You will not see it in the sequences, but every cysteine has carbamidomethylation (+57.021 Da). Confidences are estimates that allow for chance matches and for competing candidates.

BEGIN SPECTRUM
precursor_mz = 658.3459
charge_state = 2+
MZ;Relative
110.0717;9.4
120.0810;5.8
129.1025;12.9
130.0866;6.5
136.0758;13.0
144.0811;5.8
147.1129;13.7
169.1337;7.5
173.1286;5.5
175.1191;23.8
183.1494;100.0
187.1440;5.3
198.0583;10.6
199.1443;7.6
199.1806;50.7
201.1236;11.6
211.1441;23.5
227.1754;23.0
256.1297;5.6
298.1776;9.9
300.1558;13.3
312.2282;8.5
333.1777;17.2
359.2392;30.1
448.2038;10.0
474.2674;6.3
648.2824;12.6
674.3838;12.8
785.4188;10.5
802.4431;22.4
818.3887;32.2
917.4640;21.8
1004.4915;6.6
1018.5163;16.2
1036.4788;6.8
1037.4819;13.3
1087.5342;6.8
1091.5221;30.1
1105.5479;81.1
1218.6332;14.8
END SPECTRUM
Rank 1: PISTDQSIDALR
Match probability: 0.99
Mods: none
Calculated mass: 1314.6779 Da
Precursor error: -0.5 ppm
Explained intensity: 57%
Neutral mass: 1314.677 Da
Residues whose order the peaks leave open: S7-I8, A10-L11
Peak annotations: y1 (175.1191), y3 (359.2392), y4 (474.2674), y6 (674.3838), y7 (802.4431), y8 (917.4640), y9 (1018.5163), y10 (1105.5479), y11 (1218.6332), b2 (211.1441), b3 (298.1776), y7-NH3 (785.4188), y10-H2O (1087.5342), a2 (183.1494), internal-IS-CO (173.1286), internal-IS (201.1236), internal-IDA (300.1558)

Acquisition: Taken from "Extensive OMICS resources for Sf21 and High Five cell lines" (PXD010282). The study covers Spodoptera frugiperda and Trichoplusia ni. Recorded for this sample: strain: Sf21; material: cells; extract: tryptic peptides, high pH reversed-phase prefractionated; method: MaxQuant Andromeda peak list, HCD FTMS. Enzyme: trypsin. The peak lists were processed by MaxQuant, which moves fragments of known charge to their 1+ m/z.